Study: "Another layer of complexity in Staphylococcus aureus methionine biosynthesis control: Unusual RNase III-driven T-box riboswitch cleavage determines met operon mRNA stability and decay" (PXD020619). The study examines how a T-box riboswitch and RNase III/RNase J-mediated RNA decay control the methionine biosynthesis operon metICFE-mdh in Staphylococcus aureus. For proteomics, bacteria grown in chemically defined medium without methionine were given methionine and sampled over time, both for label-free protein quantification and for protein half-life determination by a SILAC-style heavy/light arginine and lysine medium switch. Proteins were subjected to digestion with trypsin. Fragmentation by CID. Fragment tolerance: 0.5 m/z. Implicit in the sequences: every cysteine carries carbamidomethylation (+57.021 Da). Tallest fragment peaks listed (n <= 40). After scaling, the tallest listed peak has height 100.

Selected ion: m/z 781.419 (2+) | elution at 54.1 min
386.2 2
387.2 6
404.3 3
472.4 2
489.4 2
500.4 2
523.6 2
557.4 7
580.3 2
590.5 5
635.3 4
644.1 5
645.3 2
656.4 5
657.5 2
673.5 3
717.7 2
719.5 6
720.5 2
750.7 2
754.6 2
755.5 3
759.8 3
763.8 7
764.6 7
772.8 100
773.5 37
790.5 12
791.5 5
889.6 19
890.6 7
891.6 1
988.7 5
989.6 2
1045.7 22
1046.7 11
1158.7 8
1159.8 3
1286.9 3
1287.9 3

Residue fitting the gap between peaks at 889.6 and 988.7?
The step is 99.1; valine (V) has residue mass 99.1 and matches it.

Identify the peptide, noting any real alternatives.
QFQIGVVAETGKER (secure)

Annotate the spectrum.
590.5 (y5), 719.5 (y6), 790.5 (y7), 889.6 (y8), 988.7 (y9), 1045.7 (y10), 1158.7 (y11), 1286.9 (y12), 644.1 (y12^2), 717.7 (y13^2), 404.3 (b3), 673.5 (b6), 472.4 (y4-NH3), 386.2 (b3-H2O), 387.2 (b3-NH3), 500.4 (b4-NH3), 557.4 (b5-NH3), 656.4 (b6-NH3), 754.6 (b7-H2O), 755.5 (b7-NH3), 772.8 (parent-H2O^2), 657.5 (b6-NH3 isotope), 720.5 (y6 isotope), 791.5 (y7 isotope), 890.6 (y8 isotope), 989.6 (y9 isotope), 1046.7 (y10 isotope), 1159.8 (y11 isotope), 1287.9 (y12 isotope)